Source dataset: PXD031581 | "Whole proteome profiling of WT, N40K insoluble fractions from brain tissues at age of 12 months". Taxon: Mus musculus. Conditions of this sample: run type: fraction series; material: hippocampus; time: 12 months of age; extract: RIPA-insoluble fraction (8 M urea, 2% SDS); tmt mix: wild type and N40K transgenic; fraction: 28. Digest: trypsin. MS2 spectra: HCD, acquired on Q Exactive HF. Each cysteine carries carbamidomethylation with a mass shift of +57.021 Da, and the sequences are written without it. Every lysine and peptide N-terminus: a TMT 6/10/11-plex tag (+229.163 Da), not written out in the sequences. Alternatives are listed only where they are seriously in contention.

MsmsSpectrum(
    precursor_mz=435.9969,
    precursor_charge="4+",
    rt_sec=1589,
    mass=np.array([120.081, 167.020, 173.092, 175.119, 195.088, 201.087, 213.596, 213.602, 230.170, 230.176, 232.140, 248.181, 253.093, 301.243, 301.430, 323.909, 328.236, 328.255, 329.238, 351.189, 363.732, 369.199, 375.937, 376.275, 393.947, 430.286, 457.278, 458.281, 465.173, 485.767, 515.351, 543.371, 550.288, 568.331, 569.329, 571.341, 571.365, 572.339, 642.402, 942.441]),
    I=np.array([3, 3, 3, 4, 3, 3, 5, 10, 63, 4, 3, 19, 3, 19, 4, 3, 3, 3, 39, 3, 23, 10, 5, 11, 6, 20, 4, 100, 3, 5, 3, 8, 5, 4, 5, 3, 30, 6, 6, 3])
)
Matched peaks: 376.275 [y1 +K] | 363.732 [y4^2+ +HGR] | 485.767 [y6^2+ +ED] | 550.288 [y7^2+ +E] | 329.238 [b1 +V] | 458.281 [b2 +E] | 571.365 [b3 +L] | 642.402 [b4 +A] | 515.351 [y2-NH3] | 301.243 [a1] | 430.286 [a2] | 543.371 [a3] | 173.092 [internal AE-CO] | 195.088 [internal HG] | 201.087 [internal AE] | 253.093 [internal DH] | 351.189 [internal HGR] | 230.170 [tag ion]
Ranking: {"VELAEEDHGRK": "99%"}
Mods: only the fixed ones
Mass error: +0.7 ppm
Share of listed intensity explained: 76%
Bond coverage: 7 of 10
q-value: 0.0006
Protein's organism: Mus musculus
Residues whose order the peaks leave open: E6-D7, H8-R10